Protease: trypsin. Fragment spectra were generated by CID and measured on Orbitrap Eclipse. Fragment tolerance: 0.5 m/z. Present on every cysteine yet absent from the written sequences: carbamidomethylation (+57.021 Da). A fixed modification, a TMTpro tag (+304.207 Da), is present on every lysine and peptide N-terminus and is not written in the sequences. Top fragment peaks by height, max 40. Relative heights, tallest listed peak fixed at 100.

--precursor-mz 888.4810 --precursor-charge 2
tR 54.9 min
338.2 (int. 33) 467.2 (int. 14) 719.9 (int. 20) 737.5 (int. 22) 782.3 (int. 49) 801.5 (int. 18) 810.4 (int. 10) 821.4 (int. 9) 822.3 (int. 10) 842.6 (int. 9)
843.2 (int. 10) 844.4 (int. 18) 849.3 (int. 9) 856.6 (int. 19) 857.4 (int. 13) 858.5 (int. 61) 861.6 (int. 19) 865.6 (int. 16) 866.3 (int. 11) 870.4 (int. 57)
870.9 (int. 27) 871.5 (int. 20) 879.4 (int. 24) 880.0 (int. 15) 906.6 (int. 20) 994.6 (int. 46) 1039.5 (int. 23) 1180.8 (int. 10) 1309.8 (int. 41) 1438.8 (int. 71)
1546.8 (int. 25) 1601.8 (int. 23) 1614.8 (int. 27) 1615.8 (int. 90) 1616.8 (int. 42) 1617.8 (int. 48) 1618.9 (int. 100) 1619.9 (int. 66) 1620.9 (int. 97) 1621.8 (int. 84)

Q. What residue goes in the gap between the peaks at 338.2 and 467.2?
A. Gap: 129.0 | Match: glutamate (E) | Residue mass: 129.0

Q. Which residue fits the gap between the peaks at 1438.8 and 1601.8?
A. The interval measures 163.0 and matches tyrosine (Y), residue mass 163.1.

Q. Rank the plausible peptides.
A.
  KQEWEEYR	secure, 99%

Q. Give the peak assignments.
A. 1438.8 b(6); 782.3 y(5); 994.6 b(3); 1309.8 b(5); 338.2 y(2); 879.4 precursor-H2O^2+; 1039.5 y(7); 1601.8 b(7); 737.5 b(1); 719.9 b(6)^2+; 801.5 b(7)^2+; 865.6 b(2); 467.2 y(3); 1180.8 b(4)